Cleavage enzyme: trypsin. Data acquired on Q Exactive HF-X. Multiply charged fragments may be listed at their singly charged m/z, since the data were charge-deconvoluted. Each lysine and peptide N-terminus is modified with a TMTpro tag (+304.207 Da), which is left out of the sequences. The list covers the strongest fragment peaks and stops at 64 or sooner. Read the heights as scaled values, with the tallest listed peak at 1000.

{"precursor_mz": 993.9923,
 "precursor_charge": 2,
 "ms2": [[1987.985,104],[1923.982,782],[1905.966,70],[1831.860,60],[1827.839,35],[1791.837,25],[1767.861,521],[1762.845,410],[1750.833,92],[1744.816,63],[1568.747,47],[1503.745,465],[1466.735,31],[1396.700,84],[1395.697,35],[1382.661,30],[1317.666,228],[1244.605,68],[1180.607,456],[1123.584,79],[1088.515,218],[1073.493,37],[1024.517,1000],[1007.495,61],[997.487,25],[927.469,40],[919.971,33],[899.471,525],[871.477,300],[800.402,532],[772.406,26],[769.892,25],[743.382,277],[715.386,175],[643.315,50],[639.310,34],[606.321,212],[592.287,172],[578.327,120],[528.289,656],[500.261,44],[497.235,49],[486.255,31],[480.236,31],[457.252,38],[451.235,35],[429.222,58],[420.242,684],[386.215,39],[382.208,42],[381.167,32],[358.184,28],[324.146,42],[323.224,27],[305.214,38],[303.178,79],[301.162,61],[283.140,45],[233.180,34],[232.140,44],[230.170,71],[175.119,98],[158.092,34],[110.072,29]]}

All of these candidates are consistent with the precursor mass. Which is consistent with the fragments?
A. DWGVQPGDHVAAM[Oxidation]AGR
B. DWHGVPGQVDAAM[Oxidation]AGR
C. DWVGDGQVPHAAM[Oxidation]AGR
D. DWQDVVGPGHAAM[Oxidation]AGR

B fits best. Match counts for b and y ions: 8 for A, 13 for B, 8 for C and 8 for D.

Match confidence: secure, 99%
Assignments: {"y11-CH4SO": 1024.517, "b1": 420.242, "y6-CH4SO": 528.289, "b4": 800.402, "b5": 899.471, "y15-CH4SO": 1503.745, "y13-CH4SO": 1180.607, "a5": 871.477, "b3": 743.382, "y14-CH4SO": 1317.666, "y11": 1088.515, "b2": 606.321, "a3": 715.386, "y6": 592.287, "a2": 578.327, "y1": 175.119, "y3": 303.178, "y12-CH4SO": 1123.584, "y13": 1244.605, "y7-CH4SO": 643.315, "int(PGQVD)": 497.235, "int(PGQ)": 283.140, "y2": 232.140, "int(VPGQ)": 382.208, "y10-CH4SO": 927.469, "y4-CH4SO": 386.215, "y5-CH4SO": 457.252, "whole tag": 305.214, "b10": 1395.697, "y1-NH3": 158.092, "int(WHG)": 381.167, "b11": 1466.735, "int(WHGV)": 480.236, "immonium H": 110.072, "a4": 772.406}